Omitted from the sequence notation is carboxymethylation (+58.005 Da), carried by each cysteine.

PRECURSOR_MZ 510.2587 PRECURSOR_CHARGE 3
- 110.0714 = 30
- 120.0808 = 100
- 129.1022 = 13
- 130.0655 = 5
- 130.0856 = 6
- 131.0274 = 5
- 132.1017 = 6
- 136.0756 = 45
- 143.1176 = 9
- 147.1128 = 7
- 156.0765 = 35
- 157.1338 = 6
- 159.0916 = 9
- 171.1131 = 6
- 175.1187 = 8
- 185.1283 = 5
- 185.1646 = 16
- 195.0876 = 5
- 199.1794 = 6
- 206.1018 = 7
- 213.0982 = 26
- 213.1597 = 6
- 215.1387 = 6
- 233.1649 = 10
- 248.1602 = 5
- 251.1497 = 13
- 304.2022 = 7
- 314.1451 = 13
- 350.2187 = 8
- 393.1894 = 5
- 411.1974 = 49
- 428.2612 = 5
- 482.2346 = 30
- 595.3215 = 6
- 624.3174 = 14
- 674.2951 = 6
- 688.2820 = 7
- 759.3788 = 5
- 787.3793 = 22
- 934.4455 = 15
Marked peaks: 120.08 (immonium F), 411.20 (y(4)+), 136.08 (immonium Y), 156.08 (y(1)+), 482.23 (y(5)+), 110.07 (immonium H), 213.10 (y(2)+), 787.38 (b(6)+), 934.45 (b(7)+), 624.32 (b(5)+), 251.15 (b(2)+), 314.15 (y(3)+), 350.22 (b(3)+), 206.10 (y(4)++), 595.32 (y(6)+), 157.13 (int. IA-CO), 759.38 (a(6)+), 393.19 (y(4)-H2O+), 185.13 (int. IA), 195.09 (y(2)-H2O+)
Candidate sequences:
  IHVCLYFIAPTGH, secure, 99%
Modifications: only the fixed ones
Chemical formula: C72H105N17O18S
Calculated monoisotopic mass: 1527.7544 Da
Precursor mass error: -0.1 ppm
Bond coverage: 10 of 12
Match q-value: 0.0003
Precursor neutral mass: 1527.754 Da
Peptide ends: one end was not made by the enzyme

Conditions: Organisms in this study: Callithrix jacchus and Mus musculus. Postsynaptic density purified by differential and sucrose gradient centrifugation; reduction, carboxymethylation, desalting, trypsin digestion; nano-LC C18 250 min gradient on Q Exactive HF-X, positive mode, top-10 data-dependent acquisition, label-free quantification. Sample details: health: normal; time: adult; extract: postsynaptic density fraction. The peptides come from proteins digested with trypsin. The mass spectrometer used was Q Exactive HF-X, with HCD as the fragmentation method.